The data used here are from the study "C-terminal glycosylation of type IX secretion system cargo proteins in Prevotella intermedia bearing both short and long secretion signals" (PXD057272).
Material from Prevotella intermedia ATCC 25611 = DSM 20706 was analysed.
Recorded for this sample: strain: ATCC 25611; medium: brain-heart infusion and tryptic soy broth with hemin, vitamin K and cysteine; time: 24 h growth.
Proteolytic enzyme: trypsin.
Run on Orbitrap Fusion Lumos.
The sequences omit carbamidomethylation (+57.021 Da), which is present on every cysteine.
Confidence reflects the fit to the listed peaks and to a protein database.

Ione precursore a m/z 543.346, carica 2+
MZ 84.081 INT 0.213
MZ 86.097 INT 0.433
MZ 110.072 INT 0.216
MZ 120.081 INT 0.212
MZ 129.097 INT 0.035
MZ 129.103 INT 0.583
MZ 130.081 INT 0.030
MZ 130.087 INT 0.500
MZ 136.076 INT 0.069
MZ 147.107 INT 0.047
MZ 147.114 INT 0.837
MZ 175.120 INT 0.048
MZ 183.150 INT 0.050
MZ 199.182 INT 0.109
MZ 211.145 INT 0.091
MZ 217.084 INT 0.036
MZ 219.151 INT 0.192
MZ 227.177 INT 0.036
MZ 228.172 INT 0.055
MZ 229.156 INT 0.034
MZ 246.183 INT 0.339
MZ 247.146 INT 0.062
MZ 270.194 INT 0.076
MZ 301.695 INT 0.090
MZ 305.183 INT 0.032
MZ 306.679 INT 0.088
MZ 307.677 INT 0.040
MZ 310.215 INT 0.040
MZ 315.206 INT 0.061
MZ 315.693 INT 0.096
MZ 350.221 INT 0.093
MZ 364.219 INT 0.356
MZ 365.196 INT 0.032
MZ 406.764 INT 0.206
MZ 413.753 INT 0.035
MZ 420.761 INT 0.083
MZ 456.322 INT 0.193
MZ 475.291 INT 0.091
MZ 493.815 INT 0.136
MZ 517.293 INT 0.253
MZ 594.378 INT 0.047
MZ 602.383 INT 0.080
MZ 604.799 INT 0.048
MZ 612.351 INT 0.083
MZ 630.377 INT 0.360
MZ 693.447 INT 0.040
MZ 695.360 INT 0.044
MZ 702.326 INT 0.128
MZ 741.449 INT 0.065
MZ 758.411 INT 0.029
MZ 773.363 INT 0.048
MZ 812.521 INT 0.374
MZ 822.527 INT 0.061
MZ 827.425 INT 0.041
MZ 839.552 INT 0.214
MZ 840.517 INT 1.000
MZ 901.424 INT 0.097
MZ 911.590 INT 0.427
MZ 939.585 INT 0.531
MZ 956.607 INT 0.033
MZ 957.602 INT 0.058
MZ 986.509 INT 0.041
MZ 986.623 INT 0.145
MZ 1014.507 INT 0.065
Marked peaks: 84.08 imm K-NH3, 86.10 imm L/I, 120.08 imm F, 129.10 y1-H2O, 130.09 y1-NH3, 147.11 y1, 183.15 IP-CO internal, 211.15 IP internal, 219.15 a2, 228.17 y2-H2O, 229.16 y2-NH3, 246.18 y2, 247.15 b2, 270.19 RI internal, 310.22 PLV internal, 315.69 b5^2+, 364.22 b6^2+, 420.76 b7^2+, 456.32 y4, 493.82 y8^2+, 517.29 b4, 602.38 a5, 630.38 b5, 812.52 a7, 822.53 y7-NH3, 839.55 y7, 840.52 b7, 911.59 a8, 939.59 b8, 986.62 y8
Top hit: VFNRIPLVK
Confidence: high, 99%
PTMs: none | Matched intensity: 78% | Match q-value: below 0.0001 | Precursor neutral mass: 1084.677 Da | Order not shown by the fragments: N3-R4